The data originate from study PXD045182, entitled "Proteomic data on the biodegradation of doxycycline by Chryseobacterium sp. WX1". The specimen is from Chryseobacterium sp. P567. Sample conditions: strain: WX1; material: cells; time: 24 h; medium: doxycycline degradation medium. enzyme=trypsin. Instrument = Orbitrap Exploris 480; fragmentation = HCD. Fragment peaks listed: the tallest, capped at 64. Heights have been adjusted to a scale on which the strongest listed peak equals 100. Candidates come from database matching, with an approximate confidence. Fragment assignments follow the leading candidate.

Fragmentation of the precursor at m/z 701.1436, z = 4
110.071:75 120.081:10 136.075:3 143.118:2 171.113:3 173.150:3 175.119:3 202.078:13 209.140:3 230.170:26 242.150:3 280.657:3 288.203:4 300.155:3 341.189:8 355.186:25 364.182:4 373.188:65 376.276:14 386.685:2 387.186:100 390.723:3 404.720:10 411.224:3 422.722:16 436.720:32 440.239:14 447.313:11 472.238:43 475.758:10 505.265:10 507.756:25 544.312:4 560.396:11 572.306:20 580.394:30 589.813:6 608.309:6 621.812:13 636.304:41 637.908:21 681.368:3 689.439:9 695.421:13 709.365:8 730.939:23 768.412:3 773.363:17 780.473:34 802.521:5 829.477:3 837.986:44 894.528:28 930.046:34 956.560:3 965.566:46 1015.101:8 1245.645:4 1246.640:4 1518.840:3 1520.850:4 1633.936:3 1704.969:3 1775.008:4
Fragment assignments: 376.276 -> y1 | 447.313 -> y2 | 560.396 -> y3 | 689.439 -> y4 | 802.521 -> y5 | 580.394 -> y6(2+) | 637.908 -> y7(2+) | 695.421 -> y8(2+) | 730.939 -> y9(2+) | 780.473 -> y10(2+) | 837.986 -> y11(2+) | 894.528 -> y12(2+) | 930.046 -> y13(2+) | 965.566 -> y14(2+) | 1015.101 -> y15(2+) | 505.265 -> b3 | 636.304 -> b4 | 773.363 -> b5 | 387.186 -> b5(2+) | 436.720 -> b6(2+) | 472.238 -> b7(2+) | 507.756 -> b8(2+) | 621.812 -> b10(2+) | 829.477 -> y11-NH3(2+) | 956.560 -> y14-H2O(2+) | 572.306 -> b4-CH4SO | 709.365 -> b5-CH4SO | 608.309 -> a4 | 143.118 -> int. VA-CO | 171.113 -> int. VA | 242.150 -> int. VAA | 300.155 -> int. AID | 110.071 -> imm H | 230.170 -> intact tag
Peptide: [TMT6plex]-AM[Oxidation]GMHVAAIDVADDK[TMT6plex]LELAK[TMT6plex] (0.98)
Mass error: +0.6 ppm
Intensity explained: 76%
Backbone bonds with an ion: 17 of 19
Observed mass: 2800.545 Da
Residues whose order the peaks leave open: A1-G3